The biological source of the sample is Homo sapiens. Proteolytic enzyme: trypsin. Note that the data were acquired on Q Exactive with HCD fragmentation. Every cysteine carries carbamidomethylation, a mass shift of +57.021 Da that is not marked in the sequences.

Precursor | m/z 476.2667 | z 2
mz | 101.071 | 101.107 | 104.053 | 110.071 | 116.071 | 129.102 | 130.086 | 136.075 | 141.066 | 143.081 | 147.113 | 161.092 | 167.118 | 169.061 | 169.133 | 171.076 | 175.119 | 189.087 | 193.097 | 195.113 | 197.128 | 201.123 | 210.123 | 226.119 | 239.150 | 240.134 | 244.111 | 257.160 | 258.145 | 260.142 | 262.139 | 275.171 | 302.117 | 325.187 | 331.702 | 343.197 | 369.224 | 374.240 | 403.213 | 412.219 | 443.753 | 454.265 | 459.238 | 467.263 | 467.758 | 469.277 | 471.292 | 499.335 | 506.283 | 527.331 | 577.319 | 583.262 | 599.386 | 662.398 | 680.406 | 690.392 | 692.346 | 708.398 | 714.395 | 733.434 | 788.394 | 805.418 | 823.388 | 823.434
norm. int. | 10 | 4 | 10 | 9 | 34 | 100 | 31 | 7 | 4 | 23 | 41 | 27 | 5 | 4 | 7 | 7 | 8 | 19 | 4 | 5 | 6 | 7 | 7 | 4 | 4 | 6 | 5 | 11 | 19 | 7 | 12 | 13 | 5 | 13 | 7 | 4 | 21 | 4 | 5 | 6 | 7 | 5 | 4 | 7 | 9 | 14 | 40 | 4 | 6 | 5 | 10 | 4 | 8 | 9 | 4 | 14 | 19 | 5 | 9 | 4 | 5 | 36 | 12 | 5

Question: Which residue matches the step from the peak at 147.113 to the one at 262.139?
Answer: The residue matching the gap of 115.026 is aspartate (D), residue mass 115.027.

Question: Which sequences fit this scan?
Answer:
1) KRELYDK: 95%

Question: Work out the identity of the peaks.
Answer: 101.107 (a1), 129.102 (y1-H2O), 130.086 (y1-NH3), 136.075 (imm(Y)), 147.113 (y1), 262.139 (y2), 403.213 (b6²⁺), 412.219 (y6²⁺), 467.263 (precursor-H2O²⁺), 467.758 (precursor-NH3²⁺), 499.335 (a4), 527.331 (b4), 662.398 (a5), 690.392 (b5), 788.394 (b6-NH3), 805.418 (b6), 823.434 (y6)